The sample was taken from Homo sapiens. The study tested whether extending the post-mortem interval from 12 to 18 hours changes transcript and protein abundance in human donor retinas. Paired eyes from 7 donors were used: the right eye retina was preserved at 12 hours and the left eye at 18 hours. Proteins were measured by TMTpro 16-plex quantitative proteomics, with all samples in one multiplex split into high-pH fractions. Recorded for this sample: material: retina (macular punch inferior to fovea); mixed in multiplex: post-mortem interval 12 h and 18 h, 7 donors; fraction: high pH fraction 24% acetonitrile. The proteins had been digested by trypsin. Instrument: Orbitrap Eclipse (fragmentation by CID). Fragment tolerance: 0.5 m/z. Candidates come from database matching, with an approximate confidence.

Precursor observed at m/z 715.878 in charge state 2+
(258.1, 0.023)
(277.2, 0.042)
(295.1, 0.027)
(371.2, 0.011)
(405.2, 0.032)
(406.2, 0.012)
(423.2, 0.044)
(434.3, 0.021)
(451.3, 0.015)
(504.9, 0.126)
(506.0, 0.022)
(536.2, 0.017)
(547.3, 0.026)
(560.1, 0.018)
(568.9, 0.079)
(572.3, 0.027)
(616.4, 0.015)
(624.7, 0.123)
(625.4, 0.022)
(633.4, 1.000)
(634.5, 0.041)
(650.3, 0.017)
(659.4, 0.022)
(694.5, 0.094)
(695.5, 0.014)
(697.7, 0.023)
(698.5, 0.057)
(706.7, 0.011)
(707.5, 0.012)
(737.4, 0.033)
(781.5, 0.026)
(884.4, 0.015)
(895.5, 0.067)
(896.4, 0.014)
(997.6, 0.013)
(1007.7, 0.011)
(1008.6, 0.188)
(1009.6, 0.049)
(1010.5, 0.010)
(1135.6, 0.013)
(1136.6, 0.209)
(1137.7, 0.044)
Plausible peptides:
1. [+304.2071]-ELFSNLQEF [99%]
PTMs: a TMTpro tag on the N-terminus
Monoisotopic mass: 1429.7414 Da
Bond coverage: 7 of 8
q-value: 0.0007
Species: Homo sapiens
Neutral mass: 1429.741 Da
Peptide ends: one end was not made by the enzyme
Peak labels:
(258.1, 0.023) [unknown]
(277.2, 0.042) [y2-H2O]
(295.1, 0.027) [y2]
(371.2, 0.011) [unknown]
(405.2, 0.032) [y3-H2O]
(406.2, 0.012) [unknown]
(423.2, 0.044) [y3]
(434.3, 0.021) [b1]
(451.3, 0.015) [unknown]
(504.9, 0.126) [unknown]
(506.0, 0.022) [unknown]
(536.2, 0.017) [unknown]
(547.3, 0.026) [b2]
(560.1, 0.018) [unknown]
(568.9, 0.079) [unknown]
(572.3, 0.027) [unknown]
(616.4, 0.015) [unknown]
(624.7, 0.123) [unknown]
(625.4, 0.022) [unknown]
(633.4, 1.000) [y5-NH3 or b8 2+]
(634.5, 0.041) [unknown]
(650.3, 0.017) [unknown]
(659.4, 0.022) [unknown]
(694.5, 0.094) [b3]
(695.5, 0.014) [b3 isotope]
(697.7, 0.023) [unknown]
(698.5, 0.057) [unknown]
(706.7, 0.011) [unknown]
(707.5, 0.012) [unknown]
(737.4, 0.033) [y6]
(781.5, 0.026) [b4]
(884.4, 0.015) [unknown]
(895.5, 0.067) [b5]
(896.4, 0.014) [b5 isotope]
(997.6, 0.013) [unknown]
(1007.7, 0.011) [unknown]
(1008.6, 0.188) [b6]
(1009.6, 0.049) [b6 isotope]
(1010.5, 0.010) [unknown]
(1135.6, 0.013) [unknown]
(1136.6, 0.209) [b7]
(1137.7, 0.044) [b7 isotope]